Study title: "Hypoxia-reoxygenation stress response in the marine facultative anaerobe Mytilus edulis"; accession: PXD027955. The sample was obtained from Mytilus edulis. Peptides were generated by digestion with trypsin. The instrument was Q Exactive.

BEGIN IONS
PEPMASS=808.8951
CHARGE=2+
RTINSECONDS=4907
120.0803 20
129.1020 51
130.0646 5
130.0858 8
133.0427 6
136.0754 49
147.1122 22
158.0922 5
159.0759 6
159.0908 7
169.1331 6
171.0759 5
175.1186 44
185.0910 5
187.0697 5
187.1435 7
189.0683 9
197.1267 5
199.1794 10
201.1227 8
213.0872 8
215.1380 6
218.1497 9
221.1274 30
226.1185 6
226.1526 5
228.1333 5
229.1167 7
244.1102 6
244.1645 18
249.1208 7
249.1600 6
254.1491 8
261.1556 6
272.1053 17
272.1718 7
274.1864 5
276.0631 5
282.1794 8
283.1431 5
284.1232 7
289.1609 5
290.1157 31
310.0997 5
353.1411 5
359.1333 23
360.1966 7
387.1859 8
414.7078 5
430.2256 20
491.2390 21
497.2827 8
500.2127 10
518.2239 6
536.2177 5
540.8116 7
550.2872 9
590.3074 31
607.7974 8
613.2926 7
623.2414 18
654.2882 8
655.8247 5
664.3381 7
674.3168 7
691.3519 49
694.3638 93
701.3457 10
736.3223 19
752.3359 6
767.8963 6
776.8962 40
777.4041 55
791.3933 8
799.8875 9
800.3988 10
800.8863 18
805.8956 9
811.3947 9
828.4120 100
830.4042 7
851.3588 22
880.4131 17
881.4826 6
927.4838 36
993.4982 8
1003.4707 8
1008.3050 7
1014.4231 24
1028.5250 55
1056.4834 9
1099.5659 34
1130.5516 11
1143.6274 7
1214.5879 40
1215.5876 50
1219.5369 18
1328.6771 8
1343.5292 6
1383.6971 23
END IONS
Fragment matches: 175.1186 y1, 289.1609 y2, 360.1966 y3, 491.2390 y4, 590.3074 y5, 691.3519 y6, 828.4120 y7, 414.7078 y7^2, 927.4838 y8, 1028.5250 y9, 1099.5659 y10, 550.2872 y10^2, 1214.5879 y11, 607.7974 y11^2, 664.3381 y12^2, 189.0683 b2, 290.1157 b3, 518.2239 b5, 158.0922 y1-NH3, 674.3168 y6-NH3, 811.3947 y7-NH3, 272.1053 b3-H2O, 500.2127 b5-H2O, 799.8875 precursor-H2O^2, 387.1859 internal GTLD, 1215.5876 y11 isotope
Proposed sequence: MGTLDATVHTVMANR, confident
PTMs: none; Molecular formula: C66H113N21O22S2; Monoisotopic mass: 1615.7810 Da; Mass error: -3.3 ppm; Bond coverage: 13 of 14; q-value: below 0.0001; Protein's organism: Mytilus edulis; Precursor neutral mass: 1615.776 Da; Order not shown by the fragments: M1-G2